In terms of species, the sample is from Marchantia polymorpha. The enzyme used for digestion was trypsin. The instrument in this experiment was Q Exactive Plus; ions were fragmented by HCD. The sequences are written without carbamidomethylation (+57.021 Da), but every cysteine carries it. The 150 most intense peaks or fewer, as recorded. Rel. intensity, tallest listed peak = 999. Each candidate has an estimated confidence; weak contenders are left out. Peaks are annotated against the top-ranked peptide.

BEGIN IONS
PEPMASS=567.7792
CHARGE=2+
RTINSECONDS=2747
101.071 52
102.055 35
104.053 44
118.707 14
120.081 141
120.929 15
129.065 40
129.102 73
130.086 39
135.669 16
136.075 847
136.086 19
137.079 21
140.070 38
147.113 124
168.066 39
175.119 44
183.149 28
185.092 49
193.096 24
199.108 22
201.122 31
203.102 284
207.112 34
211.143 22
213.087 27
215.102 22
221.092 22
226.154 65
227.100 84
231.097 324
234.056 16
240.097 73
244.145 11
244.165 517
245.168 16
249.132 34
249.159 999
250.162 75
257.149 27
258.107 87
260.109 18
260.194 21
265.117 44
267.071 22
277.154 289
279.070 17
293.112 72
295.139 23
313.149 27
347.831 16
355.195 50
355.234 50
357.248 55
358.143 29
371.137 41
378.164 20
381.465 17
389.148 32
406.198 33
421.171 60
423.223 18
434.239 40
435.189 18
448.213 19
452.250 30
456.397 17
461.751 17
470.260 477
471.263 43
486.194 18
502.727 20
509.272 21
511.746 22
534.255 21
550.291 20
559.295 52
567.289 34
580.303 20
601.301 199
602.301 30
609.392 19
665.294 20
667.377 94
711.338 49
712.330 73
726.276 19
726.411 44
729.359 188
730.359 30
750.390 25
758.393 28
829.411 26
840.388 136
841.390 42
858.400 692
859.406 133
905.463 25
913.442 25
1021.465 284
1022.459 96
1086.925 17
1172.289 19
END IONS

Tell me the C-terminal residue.
K (lysine).

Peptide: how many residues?
Its length is 9 residues.

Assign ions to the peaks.
147.113 y1
244.165 y2
470.260 y4
601.301 y5
729.359 y6
858.400 y7
1021.465 y8
277.154 b2
406.198 b3
534.255 b4
665.294 b5
129.102 y1-H2O
130.086 y1-NH3
226.154 y2-H2O
355.195 y3-H2O
452.250 y4-H2O
712.330 y6-NH3
840.388 y7-H2O
502.727 y8-NH3²⁺
249.159 a2
199.108 int(PE-CO)
227.100 int(PE)
240.097 int(EQ-H2O)
258.107 int(EQ)
265.117 int(YE-CO)
293.112 int(YE)
358.143 int(MPE)
371.137 int(EQM-H2O)
389.148 int(EQM)
421.171 int(YEQ)
101.071 immonium Q
102.055 immonium E
104.053 immonium M
136.075 immonium Y
137.079 immonium Y+i
245.168 y2+i
250.162 a2+i
471.263 y4+i
602.301 y5+i
730.359 y6+i
841.390 y7-H2O+i
859.406 y7+i

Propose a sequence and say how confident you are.
LYEQMPEPK
P(correct): 99%

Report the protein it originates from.
NAD(P)H-quinone oxidoreductase subunit K, chloroplastic (ndhK, P06410), residues 114 to 122.

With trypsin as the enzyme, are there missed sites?
No missed cleavages.

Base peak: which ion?
The ion observed at m/z 249.159 is a2. It represents the first 2 residues (LY), charge 1+, minus CO.